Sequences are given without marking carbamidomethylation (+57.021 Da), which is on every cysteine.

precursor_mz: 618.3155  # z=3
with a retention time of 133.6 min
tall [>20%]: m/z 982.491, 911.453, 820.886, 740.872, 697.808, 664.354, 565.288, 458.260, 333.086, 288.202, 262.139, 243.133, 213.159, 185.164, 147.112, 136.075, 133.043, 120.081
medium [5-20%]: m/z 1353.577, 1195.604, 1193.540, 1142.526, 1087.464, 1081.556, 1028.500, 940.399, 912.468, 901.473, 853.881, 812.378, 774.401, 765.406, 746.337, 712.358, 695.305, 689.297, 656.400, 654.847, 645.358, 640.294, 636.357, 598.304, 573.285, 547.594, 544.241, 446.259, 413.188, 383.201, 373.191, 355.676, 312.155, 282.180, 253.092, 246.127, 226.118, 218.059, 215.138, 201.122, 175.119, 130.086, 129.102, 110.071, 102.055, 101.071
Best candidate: VLCGDLNVAHEEIDLR (prob. 0.90)
Mods: only the fixed ones
Error: +5.3 ppm
Explained intensity: 53%
Cleavages seen: 12 of 15
Protein: DNA repair nuclease/redox regulator APEX1 (APEX1, P27695)
Residues: 206-221
Neutral mass: 1851.925 Da
Annotated peaks: 175.119 y1 +R | 288.202 y2 +L | 645.358 y5 +EID | 774.401 y6 +E | 911.453 y7 +H | 982.491 y8 +A | 1081.556 y9 +V | 1195.604 y10 +N | 598.304 y10++ | 654.847 y11++ +L | 712.358 y12++ +D | 740.872 y13++ +G | 820.886 y14++ +C | 547.594 y14+++ | 213.159 b2 +VL | 373.191 b3 +C | 812.378 y14-NH3++ | 185.164 a2 | 215.138 int EI-CO | 218.059 int CG | 243.133 int EI | 333.086 int CGD | 102.055 immonium E | 110.071 immonium H | 133.043 immonium C(cam)

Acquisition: Organism of origin: Homo sapiens. Recorded for this sample: material: colorectal tissue, microdissected cells (FFPE); clinical group: cancer. Acquired with HCD fragmentation.